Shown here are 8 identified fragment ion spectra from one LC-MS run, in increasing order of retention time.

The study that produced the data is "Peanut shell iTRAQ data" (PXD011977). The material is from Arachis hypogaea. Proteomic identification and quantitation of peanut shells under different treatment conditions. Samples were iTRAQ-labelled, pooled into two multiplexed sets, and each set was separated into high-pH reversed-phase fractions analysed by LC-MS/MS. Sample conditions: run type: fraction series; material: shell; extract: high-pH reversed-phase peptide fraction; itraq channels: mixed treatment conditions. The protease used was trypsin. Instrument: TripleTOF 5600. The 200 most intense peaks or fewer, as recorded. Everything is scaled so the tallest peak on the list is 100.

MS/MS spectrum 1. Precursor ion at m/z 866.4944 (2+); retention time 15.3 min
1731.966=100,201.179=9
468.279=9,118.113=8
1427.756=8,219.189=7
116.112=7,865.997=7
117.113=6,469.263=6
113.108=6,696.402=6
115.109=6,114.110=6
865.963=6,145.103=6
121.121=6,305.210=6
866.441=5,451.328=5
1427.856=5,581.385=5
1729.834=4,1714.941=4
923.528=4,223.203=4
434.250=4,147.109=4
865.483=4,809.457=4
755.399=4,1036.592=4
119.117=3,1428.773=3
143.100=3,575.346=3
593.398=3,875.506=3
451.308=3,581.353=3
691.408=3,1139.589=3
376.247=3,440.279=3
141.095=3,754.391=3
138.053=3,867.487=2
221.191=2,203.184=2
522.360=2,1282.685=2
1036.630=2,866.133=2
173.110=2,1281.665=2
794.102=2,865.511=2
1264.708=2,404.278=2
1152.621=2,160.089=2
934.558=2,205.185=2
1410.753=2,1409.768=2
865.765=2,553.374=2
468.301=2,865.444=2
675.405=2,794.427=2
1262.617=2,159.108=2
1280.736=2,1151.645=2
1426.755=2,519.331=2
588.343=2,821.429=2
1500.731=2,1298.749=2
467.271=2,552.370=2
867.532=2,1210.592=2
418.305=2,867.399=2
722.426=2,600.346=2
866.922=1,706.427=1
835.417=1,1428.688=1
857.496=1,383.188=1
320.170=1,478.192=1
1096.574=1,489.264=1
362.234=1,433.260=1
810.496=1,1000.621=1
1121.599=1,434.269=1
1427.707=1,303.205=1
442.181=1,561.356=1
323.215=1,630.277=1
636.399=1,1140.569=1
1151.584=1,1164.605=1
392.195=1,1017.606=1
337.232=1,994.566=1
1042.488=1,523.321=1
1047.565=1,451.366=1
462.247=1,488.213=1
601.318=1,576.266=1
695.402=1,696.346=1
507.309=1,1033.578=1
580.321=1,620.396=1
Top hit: [iTRAQ8plex]-YIDINSEAAK[iTRAQ8plex]
Confidence: highly likely
Identified fragments: 451.328 y1 | 522.360 y2 | 593.398 y3 | 722.426 y4 | 1036.592 y7 | 1151.645 y8 | 1264.708 y9 | 468.279 b1 | 581.353 b2 | 696.402 b3 | 809.457 b4 | 923.528 b5 | 1139.589 b7 | 1281.665 b9 | 1121.599 b7-H2O | 440.279 a1 | 553.374 a2 | 857.496 p-H2O 2+ | 1731.966 p | 113.108 reporter | 114.110 reporter | 115.109 reporter | 116.112 reporter | 117.113 reporter | 118.113 reporter | 119.117 reporter | 121.121 reporter

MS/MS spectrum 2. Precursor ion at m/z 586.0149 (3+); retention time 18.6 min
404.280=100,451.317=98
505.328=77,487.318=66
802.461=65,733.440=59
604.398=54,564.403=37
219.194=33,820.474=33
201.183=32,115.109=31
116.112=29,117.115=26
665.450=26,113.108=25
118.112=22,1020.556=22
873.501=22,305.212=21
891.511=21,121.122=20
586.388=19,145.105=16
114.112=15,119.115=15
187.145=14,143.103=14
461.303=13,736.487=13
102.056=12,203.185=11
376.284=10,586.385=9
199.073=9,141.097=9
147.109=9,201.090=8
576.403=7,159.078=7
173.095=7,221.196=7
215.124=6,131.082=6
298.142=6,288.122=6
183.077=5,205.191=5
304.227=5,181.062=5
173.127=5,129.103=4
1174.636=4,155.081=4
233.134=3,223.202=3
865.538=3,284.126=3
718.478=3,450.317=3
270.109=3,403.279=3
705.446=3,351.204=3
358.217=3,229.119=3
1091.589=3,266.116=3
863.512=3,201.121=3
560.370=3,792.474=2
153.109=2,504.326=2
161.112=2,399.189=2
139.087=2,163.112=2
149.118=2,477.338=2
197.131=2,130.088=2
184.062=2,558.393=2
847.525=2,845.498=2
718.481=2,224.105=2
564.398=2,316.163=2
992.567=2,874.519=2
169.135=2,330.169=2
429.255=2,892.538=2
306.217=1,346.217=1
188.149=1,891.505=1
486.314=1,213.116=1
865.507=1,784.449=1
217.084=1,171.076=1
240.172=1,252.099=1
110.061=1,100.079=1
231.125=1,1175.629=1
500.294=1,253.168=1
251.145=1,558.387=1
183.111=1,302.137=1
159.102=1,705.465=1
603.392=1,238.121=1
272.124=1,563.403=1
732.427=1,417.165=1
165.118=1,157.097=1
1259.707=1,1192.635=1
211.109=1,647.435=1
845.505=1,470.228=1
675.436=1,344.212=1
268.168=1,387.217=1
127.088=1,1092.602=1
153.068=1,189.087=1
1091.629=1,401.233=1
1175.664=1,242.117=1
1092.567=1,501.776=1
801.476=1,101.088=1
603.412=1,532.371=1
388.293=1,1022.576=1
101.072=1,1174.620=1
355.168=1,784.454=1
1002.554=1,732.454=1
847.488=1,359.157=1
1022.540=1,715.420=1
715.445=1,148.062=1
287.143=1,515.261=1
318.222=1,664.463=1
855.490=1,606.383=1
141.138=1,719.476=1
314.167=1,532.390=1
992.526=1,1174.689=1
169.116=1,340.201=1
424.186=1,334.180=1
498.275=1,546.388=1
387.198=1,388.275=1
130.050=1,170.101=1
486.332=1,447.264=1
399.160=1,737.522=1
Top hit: [iTRAQ8plex]-VTVESAEATLK[iTRAQ8plex]
Confidence: almost certain
Identified fragments: 451.317 y1 | 564.403 y2 | 665.450 y3 | 736.487 y4 | 865.538 y5 | 404.280 b1 | 505.328 b2 | 604.398 b3 | 733.440 b4 | 820.474 b5 | 891.511 b6 | 1020.556 b7 | 1091.589 b8 | 1192.635 b9 | 546.388 y2-H2O | 647.435 y3-H2O | 718.478 y4-H2O | 847.525 y5-H2O | 487.318 b2-H2O | 715.420 b4-H2O | 802.461 b5-H2O | 873.501 b6-H2O | 1002.554 b7-H2O | 1174.636 b9-H2O | 376.284 a1 | 477.338 a2 | 576.403 a3 | 705.446 a4 | 792.474 a5 | 863.512 a6 | 131.082 internal SA-CO | 159.078 internal SA | 173.127 internal TV-CO | 183.111 internal TV-H2O | 189.087 internal ES-CO | 199.073 internal ES-H2O | 201.121 internal TV | 211.109 internal VE-H2O | 217.084 internal ES | 229.119 internal VE | 272.124 internal AEA | 284.126 internal EAT-H2O | 302.137 internal EAT | 359.157 internal SAEA | 417.165 internal ESAE | 102.056 Imm-E | 305.212 whole tag | 113.108 reporter | 114.112 reporter | 115.109 reporter | 116.112 reporter | 117.115 reporter | 118.112 reporter | 119.115 reporter | 121.122 reporter | 306.217 whole tag isotope | 719.476 y4-H2O isotope

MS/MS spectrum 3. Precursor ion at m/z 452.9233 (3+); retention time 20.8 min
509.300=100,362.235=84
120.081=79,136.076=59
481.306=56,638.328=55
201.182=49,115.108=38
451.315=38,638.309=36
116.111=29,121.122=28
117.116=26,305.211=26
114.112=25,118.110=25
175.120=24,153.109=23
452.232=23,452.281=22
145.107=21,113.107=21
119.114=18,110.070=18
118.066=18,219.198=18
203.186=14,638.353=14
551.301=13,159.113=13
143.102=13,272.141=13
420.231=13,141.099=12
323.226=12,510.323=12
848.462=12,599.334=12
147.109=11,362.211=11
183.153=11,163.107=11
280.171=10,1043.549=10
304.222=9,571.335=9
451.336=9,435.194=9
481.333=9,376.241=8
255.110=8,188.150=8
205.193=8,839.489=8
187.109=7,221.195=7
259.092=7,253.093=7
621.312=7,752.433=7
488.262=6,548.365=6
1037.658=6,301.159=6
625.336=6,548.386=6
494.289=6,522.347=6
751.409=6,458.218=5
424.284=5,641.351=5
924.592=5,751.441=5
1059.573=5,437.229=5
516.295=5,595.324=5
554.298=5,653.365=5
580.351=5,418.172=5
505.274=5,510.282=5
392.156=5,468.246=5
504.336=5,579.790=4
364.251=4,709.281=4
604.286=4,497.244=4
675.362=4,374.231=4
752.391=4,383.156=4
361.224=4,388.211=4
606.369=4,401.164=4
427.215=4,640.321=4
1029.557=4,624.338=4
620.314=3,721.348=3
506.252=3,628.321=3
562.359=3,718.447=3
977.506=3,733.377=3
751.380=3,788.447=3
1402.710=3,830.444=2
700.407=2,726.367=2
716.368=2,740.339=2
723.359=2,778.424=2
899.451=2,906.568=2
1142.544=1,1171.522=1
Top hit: [iTRAQ8plex]-GFPISVYNR
Confidence: almost certain
Identified fragments: 175.120 y1 | 551.301 y4 | 638.328 y5 | 751.409 y6 | 848.462 y7 | 362.235 b1 | 509.300 b2 | 272.141 y2-NH3 | 435.194 y3-NH3 | 620.314 y5-H2O | 621.312 y5-NH3 | 830.444 y7-H2O | 977.506 y8-H2O | 481.306 a2 | 136.076 Imm-Y | 305.211 whole tag | 113.107 reporter | 114.112 reporter | 115.108 reporter | 116.111 reporter | 117.116 reporter | 118.110 reporter | 119.114 reporter | 121.122 reporter

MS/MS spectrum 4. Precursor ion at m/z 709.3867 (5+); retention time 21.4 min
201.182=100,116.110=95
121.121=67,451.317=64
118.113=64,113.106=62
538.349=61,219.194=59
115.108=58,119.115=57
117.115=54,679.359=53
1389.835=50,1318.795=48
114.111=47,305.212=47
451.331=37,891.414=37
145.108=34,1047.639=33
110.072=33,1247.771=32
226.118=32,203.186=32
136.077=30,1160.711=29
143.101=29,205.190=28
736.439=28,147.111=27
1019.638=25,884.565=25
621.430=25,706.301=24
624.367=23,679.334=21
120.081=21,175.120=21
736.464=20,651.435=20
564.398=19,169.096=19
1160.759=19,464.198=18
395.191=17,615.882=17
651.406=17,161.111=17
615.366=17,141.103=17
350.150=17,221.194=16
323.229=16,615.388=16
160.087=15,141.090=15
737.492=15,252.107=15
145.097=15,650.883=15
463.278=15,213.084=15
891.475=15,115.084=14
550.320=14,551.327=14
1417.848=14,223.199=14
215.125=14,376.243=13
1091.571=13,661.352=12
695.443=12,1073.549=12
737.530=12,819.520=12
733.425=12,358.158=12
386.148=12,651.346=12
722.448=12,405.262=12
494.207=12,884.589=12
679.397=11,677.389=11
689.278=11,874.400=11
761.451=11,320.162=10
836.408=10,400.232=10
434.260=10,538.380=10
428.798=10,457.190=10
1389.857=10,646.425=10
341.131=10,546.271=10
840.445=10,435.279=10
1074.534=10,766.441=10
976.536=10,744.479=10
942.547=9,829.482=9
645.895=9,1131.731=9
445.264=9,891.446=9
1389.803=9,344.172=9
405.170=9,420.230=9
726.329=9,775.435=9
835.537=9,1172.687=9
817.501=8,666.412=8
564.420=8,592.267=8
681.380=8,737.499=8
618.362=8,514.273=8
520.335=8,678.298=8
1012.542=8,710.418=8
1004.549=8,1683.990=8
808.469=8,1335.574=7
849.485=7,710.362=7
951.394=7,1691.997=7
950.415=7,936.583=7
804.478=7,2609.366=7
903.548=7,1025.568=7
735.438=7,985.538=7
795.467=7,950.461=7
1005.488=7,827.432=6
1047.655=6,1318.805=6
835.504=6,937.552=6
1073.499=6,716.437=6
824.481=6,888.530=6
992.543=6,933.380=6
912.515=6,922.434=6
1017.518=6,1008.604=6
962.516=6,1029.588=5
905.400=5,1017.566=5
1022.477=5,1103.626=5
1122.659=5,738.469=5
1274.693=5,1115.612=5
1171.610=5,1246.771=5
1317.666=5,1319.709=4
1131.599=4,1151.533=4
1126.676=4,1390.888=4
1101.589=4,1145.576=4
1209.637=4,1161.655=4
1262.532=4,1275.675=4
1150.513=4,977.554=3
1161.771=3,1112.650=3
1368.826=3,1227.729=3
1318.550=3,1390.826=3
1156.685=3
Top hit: [iTRAQ8plex]-K[iTRAQ8plex]FYLSAAPQC[Carbamidomethyl]PFPDHNQNPALSK[iTRAQ8plex]
Confidence: highly likely
Identified fragments: 451.317 y1 | 538.349 y2 | 651.435 y3 | 819.520 y5 | 737.499 b1 | 884.589 b2 | 1047.639 b3 | 1160.711 b4 | 1247.771 b5 | 1318.795 b6 | 1389.835 b7 | 520.335 y2-H2O | 827.432 y12-H2O 2+ | 615.388 b5-H2O 2+ | 615.882 b5-NH3 2+ | 650.883 b6-H2O 2+ | 735.438 b8-NH3 2+ | 1019.638 a3 | 386.148 internal PQC[Carbamidomethyl] | 494.207 internal HNQN | 110.072 Imm-H | 136.077 Imm-Y | 305.212 whole tag | 113.106 reporter | 114.111 reporter | 115.108 reporter | 116.110 reporter | 117.115 reporter | 118.113 reporter | 119.115 reporter | 121.121 reporter | 1390.826 b7 isotope

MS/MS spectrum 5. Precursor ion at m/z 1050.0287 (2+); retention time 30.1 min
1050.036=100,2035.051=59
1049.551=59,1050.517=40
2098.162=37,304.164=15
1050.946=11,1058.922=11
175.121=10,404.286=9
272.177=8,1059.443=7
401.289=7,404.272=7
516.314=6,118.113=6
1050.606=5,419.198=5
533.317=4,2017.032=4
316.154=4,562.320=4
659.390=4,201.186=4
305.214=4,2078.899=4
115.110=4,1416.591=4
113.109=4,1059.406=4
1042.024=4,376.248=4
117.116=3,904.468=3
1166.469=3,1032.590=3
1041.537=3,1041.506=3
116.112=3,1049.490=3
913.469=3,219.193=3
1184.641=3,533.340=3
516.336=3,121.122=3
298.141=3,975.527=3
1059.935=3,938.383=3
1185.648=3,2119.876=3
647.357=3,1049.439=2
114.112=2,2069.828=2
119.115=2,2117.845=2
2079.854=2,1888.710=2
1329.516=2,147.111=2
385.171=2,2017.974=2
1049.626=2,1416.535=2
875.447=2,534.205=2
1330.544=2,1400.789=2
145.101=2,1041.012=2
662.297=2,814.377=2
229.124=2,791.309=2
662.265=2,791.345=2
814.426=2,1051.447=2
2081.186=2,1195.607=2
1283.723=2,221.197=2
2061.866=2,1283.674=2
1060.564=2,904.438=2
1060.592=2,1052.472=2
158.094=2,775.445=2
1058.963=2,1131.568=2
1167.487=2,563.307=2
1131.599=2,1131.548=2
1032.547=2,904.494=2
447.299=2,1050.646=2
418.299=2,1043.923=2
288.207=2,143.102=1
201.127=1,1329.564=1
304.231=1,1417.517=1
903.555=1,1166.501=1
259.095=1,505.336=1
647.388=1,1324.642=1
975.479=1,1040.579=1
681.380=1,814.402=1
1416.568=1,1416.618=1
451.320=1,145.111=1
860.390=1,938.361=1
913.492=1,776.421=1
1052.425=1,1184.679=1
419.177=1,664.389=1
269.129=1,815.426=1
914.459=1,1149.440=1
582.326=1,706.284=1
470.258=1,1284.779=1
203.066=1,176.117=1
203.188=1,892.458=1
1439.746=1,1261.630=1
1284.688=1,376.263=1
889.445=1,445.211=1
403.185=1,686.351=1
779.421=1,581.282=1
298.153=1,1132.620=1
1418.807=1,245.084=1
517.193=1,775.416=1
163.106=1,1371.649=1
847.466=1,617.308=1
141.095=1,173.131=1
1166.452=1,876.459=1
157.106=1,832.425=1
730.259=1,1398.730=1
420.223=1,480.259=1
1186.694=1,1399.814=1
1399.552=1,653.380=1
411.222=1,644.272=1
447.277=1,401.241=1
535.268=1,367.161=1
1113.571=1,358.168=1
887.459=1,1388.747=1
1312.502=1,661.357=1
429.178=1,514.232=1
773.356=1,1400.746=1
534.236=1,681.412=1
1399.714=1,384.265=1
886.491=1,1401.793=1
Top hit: [iTRAQ8plex]-VENQEGVM[Oxidation]NFDDILR
Confidence: highly likely
Identified fragments: 175.121 y1 | 288.207 y2 | 401.289 y3 | 516.314 y4 | 892.458 y7 | 1195.607 y10 | 1324.642 y11 | 404.286 b1 | 533.317 b2 | 647.357 b3 | 775.416 b4 | 904.468 b5 | 1060.564 b7 | 158.094 y1-NH3 | 384.265 y3-NH3 | 875.447 y7-NH3 | 887.459 b5-NH3 | 505.336 a2 | 1041.012 p-H2O 2+ | 1041.506 p-NH3 2+ | 1050.036 p 2+ | 305.214 whole tag | 113.109 reporter | 114.112 reporter | 115.110 reporter | 116.112 reporter | 117.116 reporter | 118.113 reporter | 119.115 reporter | 121.122 reporter

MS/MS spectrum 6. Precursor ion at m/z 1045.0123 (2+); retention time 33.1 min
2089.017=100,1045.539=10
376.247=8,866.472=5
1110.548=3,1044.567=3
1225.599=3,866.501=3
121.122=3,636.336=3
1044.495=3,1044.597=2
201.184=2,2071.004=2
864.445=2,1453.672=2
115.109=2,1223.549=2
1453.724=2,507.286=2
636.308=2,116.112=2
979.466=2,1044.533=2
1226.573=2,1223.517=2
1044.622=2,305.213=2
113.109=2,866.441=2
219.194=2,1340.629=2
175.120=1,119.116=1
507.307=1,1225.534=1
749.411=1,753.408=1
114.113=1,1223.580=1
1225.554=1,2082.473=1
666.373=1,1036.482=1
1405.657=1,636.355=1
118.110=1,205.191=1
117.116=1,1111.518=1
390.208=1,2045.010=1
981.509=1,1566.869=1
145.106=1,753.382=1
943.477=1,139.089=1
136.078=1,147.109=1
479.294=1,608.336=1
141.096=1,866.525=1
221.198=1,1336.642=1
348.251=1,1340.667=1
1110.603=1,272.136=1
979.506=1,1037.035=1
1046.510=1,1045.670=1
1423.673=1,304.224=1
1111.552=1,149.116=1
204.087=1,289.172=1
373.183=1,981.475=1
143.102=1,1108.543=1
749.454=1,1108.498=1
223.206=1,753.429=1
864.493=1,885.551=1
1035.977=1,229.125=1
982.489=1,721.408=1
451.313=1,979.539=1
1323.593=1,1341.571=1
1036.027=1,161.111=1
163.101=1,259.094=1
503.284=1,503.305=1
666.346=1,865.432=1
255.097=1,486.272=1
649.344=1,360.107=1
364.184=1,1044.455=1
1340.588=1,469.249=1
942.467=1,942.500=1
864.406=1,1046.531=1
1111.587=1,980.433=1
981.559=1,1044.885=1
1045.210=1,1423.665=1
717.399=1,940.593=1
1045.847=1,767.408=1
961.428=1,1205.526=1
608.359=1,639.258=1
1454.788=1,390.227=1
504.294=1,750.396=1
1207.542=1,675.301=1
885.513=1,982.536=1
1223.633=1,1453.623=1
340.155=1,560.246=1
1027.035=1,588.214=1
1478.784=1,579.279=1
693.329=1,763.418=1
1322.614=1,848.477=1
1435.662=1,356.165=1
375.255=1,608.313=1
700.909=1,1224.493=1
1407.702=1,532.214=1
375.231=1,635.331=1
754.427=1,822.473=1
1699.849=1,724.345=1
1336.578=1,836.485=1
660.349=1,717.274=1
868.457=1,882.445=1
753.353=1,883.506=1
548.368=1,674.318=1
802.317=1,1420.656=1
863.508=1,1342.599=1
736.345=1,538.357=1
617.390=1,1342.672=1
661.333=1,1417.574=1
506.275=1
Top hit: [iTRAQ8plex]-AMELDDEDISYLTNR
Confidence: almost certain
Identified fragments: 175.120 y1 | 390.208 y3 | 503.284 y4 | 666.346 y5 | 753.382 y6 | 866.472 y7 | 981.509 y8 | 1110.548 y9 | 1225.554 y10 | 1340.588 y11 | 1453.672 y12 | 376.247 b1 | 507.286 b2 | 636.336 b3 | 749.411 b4 | 864.445 b5 | 979.466 b6 | 1108.498 b7 | 1223.549 b8 | 1336.642 b9 | 1423.665 b10 | 272.136 y2-NH3 | 373.183 y3-NH3 | 486.272 y4-NH3 | 1207.542 y10-H2O | 1435.662 y12-H2O | 1205.526 b8-H2O | 1405.657 b10-H2O | 348.251 a1 | 479.294 a2 | 608.336 a3 | 1036.482 p-NH3 2+ | 364.184 internal ISY | 136.078 Imm-Y | 305.213 whole tag | 113.109 reporter | 114.113 reporter | 115.109 reporter | 116.112 reporter | 117.116 reporter | 118.110 reporter | 119.116 reporter | 121.122 reporter | 1111.552 y9 isotope

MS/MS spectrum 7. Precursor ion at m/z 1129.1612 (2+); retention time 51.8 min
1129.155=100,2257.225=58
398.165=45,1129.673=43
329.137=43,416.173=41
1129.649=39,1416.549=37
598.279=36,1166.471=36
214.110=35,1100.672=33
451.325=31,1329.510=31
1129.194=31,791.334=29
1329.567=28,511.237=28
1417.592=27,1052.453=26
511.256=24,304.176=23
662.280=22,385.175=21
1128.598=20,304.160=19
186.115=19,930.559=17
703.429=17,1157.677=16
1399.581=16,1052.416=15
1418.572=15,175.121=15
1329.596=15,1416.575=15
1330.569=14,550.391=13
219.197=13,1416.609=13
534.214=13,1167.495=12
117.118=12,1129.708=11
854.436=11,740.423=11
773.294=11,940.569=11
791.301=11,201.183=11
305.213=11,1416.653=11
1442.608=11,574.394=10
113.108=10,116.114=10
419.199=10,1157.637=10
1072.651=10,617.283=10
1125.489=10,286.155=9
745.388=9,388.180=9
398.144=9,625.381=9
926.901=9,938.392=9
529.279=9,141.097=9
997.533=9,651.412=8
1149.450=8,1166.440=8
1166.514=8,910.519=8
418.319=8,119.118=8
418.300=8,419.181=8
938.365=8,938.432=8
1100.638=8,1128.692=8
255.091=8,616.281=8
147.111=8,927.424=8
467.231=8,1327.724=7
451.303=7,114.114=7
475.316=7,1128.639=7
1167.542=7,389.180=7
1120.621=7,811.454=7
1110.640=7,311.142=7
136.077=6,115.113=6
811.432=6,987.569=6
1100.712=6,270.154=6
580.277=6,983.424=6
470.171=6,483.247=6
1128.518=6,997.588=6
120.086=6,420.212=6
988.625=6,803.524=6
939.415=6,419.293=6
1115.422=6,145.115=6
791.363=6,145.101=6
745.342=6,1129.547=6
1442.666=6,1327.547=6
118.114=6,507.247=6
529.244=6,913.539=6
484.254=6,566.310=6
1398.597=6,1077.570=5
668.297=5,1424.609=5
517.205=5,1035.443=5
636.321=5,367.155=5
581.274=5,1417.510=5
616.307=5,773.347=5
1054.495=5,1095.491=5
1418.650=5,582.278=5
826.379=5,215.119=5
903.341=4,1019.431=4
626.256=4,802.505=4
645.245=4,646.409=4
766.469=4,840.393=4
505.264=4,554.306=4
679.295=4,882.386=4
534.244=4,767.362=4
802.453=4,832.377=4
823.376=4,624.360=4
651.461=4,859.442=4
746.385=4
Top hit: [iTRAQ8plex]-LGVEVQGLPFFDTVK[iTRAQ8plex]
Confidence: highly likely
Identified fragments: 451.325 y1 | 550.391 y2 | 766.469 y4 | 913.539 y5 | 1157.637 y7 | 418.300 b1 | 475.316 b2 | 574.394 b3 | 703.429 b4 | 802.505 b5 | 930.559 b6 | 987.569 b7 | 1100.672 b8 | 1120.621 p-NH3 2+ | 1129.155 p 2+ | 305.213 whole tag | 113.108 reporter | 114.114 reporter | 115.113 reporter | 116.114 reporter | 117.118 reporter | 118.114 reporter | 119.118 reporter | 1129.649 p 2+ isotope

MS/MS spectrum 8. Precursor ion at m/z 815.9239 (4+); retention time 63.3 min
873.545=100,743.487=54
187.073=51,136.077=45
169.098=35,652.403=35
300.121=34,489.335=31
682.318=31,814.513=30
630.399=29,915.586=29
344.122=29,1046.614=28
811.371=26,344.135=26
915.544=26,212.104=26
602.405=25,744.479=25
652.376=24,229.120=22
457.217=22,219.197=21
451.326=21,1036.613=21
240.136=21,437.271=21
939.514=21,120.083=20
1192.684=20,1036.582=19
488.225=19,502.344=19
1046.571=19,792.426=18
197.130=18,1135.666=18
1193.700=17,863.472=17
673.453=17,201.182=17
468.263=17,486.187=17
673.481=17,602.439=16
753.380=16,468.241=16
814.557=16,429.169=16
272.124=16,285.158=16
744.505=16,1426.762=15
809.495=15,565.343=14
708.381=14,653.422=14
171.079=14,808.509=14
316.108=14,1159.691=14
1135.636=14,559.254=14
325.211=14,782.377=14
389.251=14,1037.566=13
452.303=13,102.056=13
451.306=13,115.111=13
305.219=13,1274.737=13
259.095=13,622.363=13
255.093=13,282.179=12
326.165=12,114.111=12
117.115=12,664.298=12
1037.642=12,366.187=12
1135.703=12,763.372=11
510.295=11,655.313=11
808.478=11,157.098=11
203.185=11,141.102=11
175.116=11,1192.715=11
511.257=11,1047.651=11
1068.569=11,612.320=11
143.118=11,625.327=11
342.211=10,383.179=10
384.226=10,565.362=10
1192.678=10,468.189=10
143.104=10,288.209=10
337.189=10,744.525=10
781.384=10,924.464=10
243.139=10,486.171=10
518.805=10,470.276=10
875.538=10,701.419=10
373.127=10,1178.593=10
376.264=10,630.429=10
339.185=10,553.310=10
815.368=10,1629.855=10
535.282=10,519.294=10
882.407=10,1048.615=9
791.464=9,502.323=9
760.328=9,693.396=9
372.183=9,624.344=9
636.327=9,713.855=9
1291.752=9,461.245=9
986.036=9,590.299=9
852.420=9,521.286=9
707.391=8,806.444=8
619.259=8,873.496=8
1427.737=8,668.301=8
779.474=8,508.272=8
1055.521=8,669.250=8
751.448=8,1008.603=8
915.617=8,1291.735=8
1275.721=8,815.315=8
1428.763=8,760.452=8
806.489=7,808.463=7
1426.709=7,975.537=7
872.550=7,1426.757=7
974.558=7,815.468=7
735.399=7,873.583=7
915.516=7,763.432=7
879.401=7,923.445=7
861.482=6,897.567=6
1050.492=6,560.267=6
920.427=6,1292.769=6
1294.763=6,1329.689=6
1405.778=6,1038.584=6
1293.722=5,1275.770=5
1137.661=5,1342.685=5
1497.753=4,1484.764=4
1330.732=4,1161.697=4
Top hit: [Acetyl]-AGEEGPVVAAEPAAPAIGEPMDIMTALQLTLR
Confidence: highly likely
Identified fragments: 175.116 y1 | 288.209 y2 | 389.251 y3 | 502.344 y4 | 630.399 y5 | 743.487 y6 | 915.544 y8 | 1046.614 y9 | 1159.691 y10 | 1274.737 y11 | 1405.778 y12 | 171.079 b2 | 300.121 b3 | 429.169 b4 | 486.187 b5 | 682.318 b7 | 781.384 b8 | 852.420 b9 | 923.445 b10 | 1629.855 b18 | 897.567 y8-H2O | 1330.732 y26-H2O 2+ | 664.298 b7-H2O | 763.372 b8-H2O | 272.124 a3 | 753.380 a8 | 102.056 Imm-E | 114.111 reporter | 115.111 reporter | 117.115 reporter
Further peaks fit a co-eluting peptide: [iTRAQ8plex]-ALIAAEYVGVQVELAPNFEMGVSNK[iTRAQ8plex] (4+), giving 451.326 y1 | 489.335 b2 | 652.403 y3 | 873.545 b6 | 1036.613 b7 | 1068.569 y7 | 1329.689 y9